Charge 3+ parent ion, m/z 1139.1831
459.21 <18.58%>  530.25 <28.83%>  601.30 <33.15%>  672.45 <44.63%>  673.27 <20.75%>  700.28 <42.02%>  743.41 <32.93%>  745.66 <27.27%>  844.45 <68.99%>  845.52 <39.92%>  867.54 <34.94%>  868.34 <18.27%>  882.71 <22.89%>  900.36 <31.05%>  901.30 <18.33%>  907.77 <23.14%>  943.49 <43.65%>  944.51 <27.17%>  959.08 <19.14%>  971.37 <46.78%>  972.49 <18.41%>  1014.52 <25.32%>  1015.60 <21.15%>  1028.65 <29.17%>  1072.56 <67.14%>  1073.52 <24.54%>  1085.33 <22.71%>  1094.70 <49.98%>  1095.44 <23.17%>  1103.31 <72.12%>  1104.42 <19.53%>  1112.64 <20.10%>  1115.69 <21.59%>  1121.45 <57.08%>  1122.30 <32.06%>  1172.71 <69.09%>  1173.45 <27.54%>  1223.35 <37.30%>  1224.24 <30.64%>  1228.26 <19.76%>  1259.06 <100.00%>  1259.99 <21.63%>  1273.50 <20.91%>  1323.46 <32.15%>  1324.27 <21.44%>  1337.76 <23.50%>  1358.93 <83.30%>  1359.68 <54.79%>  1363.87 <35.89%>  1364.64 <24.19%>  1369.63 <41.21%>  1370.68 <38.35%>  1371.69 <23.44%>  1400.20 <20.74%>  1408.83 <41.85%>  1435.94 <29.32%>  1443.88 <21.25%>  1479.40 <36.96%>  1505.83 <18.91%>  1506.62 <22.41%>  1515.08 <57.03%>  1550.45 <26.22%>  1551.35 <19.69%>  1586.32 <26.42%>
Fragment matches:
y5 459.21
y6 +A 530.25
y7 +A 601.30
y8 +A 672.45
y9 +A 743.41
y10 +T 844.45
y11 +V 943.49
y12 +A 1014.52
y24 2+ 1028.65
y26 2+ +SS 1115.69
y28 2+ +GG 1172.71
y29 2+ +T 1223.35
y30 2+ +A 1259.06
y31 2+ +E 1323.46
y32 2+ +A 1358.93
b7 700.28
b9 +AE 900.36
b10 +A 971.37
b14 1273.50
b34 2+ 1479.40
b35 2+ +A 1515.08
b36 2+ +A 1550.45
b28-H2O 2+ 1228.26
b35-H2O 2+ 1505.83
y34 2+ or b33 2+ 1443.88
a17 or y18 1506.62
y8 isotope 673.27
y10 isotope 845.52
b9 isotope 901.30
y11 isotope 944.51
b10 isotope 972.49
Assignment: AAEEEAVAEATGGSSSSSSNSSSSGSSAVTAAAAAAAAR (confidence 90%)
Backbone bonds with an ion: 18 of 38
Protein: Uncharacterized protein (CHLRE_04g217904v5, A0A2K3DTE5)
Species: Chlamydomonas reinhardtii

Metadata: In terms of species, the sample is from Chlamydomonas reinhardtii. Recorded for this sample: run type: fraction series; strain: UTEX 2337 (cell wall-less); material: whole cells; extract: nuclear extract (CelLytic PN kit); method: size exclusion fractionation (BioSep-SEC-s4000), Orbitrap Fusion; fraction: 14. The enzyme used for digestion was trypsin. Fragment tolerance: 0.5 m/z.